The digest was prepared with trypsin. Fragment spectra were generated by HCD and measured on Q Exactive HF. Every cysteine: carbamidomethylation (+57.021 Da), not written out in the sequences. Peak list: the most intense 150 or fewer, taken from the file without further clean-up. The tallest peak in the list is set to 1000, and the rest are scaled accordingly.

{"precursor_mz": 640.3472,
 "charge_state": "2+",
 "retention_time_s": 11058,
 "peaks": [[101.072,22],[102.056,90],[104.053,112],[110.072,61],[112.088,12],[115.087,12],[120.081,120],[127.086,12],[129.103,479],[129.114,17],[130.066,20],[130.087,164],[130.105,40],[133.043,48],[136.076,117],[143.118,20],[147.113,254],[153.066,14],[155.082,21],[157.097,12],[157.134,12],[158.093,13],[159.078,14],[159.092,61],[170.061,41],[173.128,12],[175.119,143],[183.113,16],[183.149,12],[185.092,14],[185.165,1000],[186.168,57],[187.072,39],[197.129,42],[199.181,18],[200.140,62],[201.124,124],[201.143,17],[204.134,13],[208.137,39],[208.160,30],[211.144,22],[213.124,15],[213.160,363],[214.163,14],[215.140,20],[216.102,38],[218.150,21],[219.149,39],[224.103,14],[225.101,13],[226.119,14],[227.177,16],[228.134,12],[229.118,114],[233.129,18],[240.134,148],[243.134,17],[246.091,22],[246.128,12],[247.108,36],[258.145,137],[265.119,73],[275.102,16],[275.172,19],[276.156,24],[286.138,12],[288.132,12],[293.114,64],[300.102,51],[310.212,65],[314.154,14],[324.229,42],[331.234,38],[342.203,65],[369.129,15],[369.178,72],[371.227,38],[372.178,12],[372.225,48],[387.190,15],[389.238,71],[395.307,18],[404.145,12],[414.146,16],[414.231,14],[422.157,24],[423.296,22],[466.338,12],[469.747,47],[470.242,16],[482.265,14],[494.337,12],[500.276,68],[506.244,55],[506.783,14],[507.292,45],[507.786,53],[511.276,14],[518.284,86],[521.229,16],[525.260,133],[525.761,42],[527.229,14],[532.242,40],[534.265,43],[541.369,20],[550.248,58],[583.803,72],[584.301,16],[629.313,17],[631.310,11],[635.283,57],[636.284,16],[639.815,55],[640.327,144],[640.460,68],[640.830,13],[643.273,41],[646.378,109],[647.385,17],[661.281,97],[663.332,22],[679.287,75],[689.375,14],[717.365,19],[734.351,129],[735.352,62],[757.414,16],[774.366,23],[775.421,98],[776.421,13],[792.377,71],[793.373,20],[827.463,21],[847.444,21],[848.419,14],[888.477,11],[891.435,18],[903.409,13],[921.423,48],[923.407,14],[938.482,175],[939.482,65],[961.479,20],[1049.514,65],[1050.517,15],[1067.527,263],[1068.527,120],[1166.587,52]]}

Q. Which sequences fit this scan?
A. IVEYEKELEK (high, 99%)

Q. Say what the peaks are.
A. 102.06 is Imm-E; 129.10 is y1-H2O; 130.09 is y1-NH3; 136.08 is Imm-Y; 147.11 is y1; 185.17 is a2; 186.17 is a2 13C; 201.12 is internal-VE-CO; 213.16 is b2; 214.16 is b2 13C; 215.14 is internal-EL-CO; 229.12 is internal-VE; 243.13 is internal-EL; 258.15 is y2-H2O; 265.12 is internal-EY-CO; 275.10 is internal-EY-H2O; 276.16 is y2; 293.11 is internal-EY; 342.20 is b3; 369.18 is internal-EKE-H2O; 371.23 is y3-H2O; 372.18 is internal-ELE; 387.19 is internal-EKE; 389.24 is y3; 404.15 is internal-EYE-H2O; 422.16 is internal-EYE; 469.75 is y7²⁺; 500.28 is y4-H2O; 518.28 is y4; 525.26 is y8-H2O²⁺; 525.76 is y8-H2O²⁺ 13C; 534.27 is y8²⁺; 550.25 is internal-EYEK; 583.80 is y9²⁺; 584.30 is y9²⁺ 13C; 646.38 is y5; 647.39 is y5 13C; 757.41 is y6-H2O; 775.42 is y6; 776.42 is y6 13C; 891.44 is b7; 938.48 is y7; 939.48 is y7 13C; 1049.51 is y8-H2O; 1050.52 is y8-H2O 13C; 1067.53 is y8; 1068.53 is y8 13C; 1166.59 is y9

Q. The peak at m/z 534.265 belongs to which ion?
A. The identity of the m/z 534.265 peak is y8²⁺: the last 8 residues (EYEKELEK), charge 2+.

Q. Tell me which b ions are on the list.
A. b2, b3 and b7.

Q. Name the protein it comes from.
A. ATP synthase peripheral stalk subunit d, mitochondrial (ATP5PD, A0ABI8AL43), residues 142 to 151.

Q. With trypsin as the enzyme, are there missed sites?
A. 1; cleavage was missed after K6.